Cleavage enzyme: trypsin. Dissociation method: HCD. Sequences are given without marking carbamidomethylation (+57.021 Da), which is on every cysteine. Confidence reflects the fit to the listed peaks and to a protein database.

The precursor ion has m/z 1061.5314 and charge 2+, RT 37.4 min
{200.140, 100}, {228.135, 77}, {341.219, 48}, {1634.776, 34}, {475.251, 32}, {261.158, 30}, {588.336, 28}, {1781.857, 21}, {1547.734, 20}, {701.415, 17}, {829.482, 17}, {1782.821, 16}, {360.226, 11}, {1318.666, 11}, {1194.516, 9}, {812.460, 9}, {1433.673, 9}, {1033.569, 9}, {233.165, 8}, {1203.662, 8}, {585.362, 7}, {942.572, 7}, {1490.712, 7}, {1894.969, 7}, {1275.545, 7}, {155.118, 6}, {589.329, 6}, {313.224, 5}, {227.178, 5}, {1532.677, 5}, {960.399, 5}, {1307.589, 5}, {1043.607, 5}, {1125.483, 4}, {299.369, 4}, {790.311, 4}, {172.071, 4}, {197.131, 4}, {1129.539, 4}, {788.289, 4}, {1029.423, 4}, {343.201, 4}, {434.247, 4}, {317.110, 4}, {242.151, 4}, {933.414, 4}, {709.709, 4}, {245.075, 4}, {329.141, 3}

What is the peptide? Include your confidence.
NILFSGGDDCTIQIIDVNK
Certainty: 99%
Alternatives: none close

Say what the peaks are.
261.158 y2
360.226 y3
475.251 y4
588.336 y5
701.415 y6
829.482 y7
942.572 y8
1043.607 y9
1203.662 y10
1318.666 y11
1433.673 y12
1490.712 y13
1547.734 y14
1634.776 y15
1781.857 y16
228.135 b2
341.219 b3
343.201 y3-NH3
812.460 y7-NH3
1275.545 b12-H2O
200.140 a2
313.224 a3
227.178 int. IL
242.151 int. IQ
317.110 int. SGGD

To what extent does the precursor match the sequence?
The theoretical m/z is 1061.5279, which gives an error of +3.3 ppm.

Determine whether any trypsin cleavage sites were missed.
No, none.